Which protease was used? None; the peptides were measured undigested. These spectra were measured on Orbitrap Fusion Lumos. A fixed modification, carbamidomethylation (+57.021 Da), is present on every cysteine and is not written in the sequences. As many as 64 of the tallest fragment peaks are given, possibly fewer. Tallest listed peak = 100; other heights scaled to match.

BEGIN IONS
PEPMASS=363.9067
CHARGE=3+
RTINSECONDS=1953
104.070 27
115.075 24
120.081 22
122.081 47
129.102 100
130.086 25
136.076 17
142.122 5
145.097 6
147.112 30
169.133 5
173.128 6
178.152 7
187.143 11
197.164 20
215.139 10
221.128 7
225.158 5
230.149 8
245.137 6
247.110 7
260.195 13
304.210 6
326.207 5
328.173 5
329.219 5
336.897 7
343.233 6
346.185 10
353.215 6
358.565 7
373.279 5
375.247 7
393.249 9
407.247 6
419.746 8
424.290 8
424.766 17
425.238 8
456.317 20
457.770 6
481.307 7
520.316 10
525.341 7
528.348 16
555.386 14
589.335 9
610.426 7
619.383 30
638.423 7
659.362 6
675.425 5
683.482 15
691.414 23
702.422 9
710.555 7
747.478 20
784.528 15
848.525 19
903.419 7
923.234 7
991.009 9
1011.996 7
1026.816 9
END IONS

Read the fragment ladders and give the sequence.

The uncharged mass of the precursor at m/z 363.9067 (3+) is 1088.698 Da.

y-ion series, C-terminus onward, starting at 19.018 (water plus a proton):
y1 147.112: +128.094 = K
y2 260.195: +113.083 = L/I
y3 373.279: +113.084 = L/I
y4 520.316: +147.037 = M(+15.99)
y5 619.383: +99.067 = V
y6 747.478: +128.095 = K
y7 848.525: +101.047 = T
The last y ion falls 241.18 short of MH+, which corresponds to a mass that would fit K + L/I

Putting the steps together: [gap 241.18]TKVM(ox)LLK. This is not a full sequence. L = Leu or Ile.

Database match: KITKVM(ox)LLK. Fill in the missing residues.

- KI: calculated 241.179, observed 241.18
The whole peptide comes to 1088.699 Da, against 1088.698 measured.

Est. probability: 0.99
What each peak is:
mz,ion
129.102,y1-H2O
619.383,y5
147.112,y1
130.086,y1-NH3
747.478,y6
456.317,y4-CH4SO
848.525,y7
424.766,y7^2
784.528,y7-CH4SO
683.482,y6-CH4SO
555.386,y5-CH4SO
260.195,y2
187.143,y3^2
520.316,y4
481.307,y8^2
343.233,b3
407.247,b7-NH3^2
373.279,y3
326.207,b3-NH3
329.219,int. TKV
225.158,b2-NH3